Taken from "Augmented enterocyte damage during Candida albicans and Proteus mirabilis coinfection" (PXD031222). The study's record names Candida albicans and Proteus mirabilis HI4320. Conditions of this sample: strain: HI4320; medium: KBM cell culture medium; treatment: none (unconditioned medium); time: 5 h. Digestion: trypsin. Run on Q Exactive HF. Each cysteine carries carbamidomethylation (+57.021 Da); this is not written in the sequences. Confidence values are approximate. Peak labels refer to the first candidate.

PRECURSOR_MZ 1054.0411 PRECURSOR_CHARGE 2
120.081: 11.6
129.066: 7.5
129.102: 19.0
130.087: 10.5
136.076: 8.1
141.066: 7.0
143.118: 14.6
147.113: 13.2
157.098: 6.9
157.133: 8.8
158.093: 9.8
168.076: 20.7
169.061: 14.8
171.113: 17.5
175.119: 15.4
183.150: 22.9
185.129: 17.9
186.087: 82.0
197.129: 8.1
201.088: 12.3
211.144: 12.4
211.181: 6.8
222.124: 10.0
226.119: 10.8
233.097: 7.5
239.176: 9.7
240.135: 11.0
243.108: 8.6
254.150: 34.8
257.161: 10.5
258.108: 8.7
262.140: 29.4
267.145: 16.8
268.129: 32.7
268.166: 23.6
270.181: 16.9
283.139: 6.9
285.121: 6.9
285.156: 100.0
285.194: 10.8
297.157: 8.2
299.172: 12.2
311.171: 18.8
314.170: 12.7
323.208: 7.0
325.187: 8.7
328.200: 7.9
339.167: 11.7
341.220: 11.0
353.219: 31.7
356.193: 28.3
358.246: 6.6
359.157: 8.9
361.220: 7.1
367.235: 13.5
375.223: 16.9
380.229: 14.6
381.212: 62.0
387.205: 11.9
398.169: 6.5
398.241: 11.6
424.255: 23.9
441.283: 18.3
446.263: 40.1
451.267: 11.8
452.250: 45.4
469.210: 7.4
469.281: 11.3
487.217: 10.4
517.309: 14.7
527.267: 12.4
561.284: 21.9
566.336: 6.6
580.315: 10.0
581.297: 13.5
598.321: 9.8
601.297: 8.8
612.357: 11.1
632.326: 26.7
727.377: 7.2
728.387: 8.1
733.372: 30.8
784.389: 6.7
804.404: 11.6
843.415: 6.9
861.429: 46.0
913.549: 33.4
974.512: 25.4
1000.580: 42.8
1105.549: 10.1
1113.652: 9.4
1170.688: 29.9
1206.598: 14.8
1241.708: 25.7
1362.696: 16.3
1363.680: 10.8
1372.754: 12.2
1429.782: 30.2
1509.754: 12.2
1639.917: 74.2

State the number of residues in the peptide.
A total of 21 residues.

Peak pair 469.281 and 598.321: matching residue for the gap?
Here the gap is 129.040, a match for glutamate (E) with its residue mass of 129.043.

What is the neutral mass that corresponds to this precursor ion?
It is 2106.068 Da, since (m/z − 1.00728) × 2 gives that value.

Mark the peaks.
147.113 y(1) +K, 262.140 y(2) +D, 375.223 y(3) +I, 446.263 y(4) +A, 561.284 y(5) +D, 632.326 y(6) +A, 733.372 y(7) +T, 804.404 y(8) +A, 861.429 y(9) +G, 974.512 y(10) +I, 1105.549 y(11) +M, 1206.598 y(12) +T, 1362.696 y(14) +GV, 1509.754 y(15) +F, 186.087 b(2) +QG, 285.156 b(3) +V, 398.241 b(4) +L, 469.281 b(5) +A, 598.321 b(6) +E, 129.102 y(1)-H2O, 130.087 y(1)-NH3, 843.415 y(9)-H2O, 168.076 b(2)-H2O, 169.061 b(2)-NH3, 267.145 b(3)-H2O, 268.129 b(3)-NH3, 380.229 b(4)-H2O, 381.212 b(4)-NH3, 451.267 b(5)-H2O, 452.250 b(5)-NH3, 580.315 b(6)-H2O, 581.297 b(6)-NH3, 727.377 b(7)-H2O, 784.389 b(8)-H2O, 158.093 a(2), 257.161 a(3), 441.283 a(5), 129.066 int. GA, 143.118 int. IG-CO, 157.098 int. GV, 157.133 int. LA-CO, 171.113 int. IG, 185.129 int. LA, 201.088 int. AE, 233.097 int. TM, 258.108 int. ADA, 270.181 int. GVL, 314.170 int. LAE, 341.220 int. GVLA, 359.157 int. ATAD, 120.081 imm. F

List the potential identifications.
QGVLAEFGVTMIGATADAIDK [0.99]
Probably co-isolated: GQIGLPLGMAGISPSLVGVSVR [z=2] - 175.119 y(1), 299.172 b(3), 356.193 b(4), 361.220 y(3), 517.309 y(5), 913.549 y(9), 1000.580 y(10), 1170.688 y(12), 1372.754 y(14), 1429.782 y(15), 1639.917 y(17)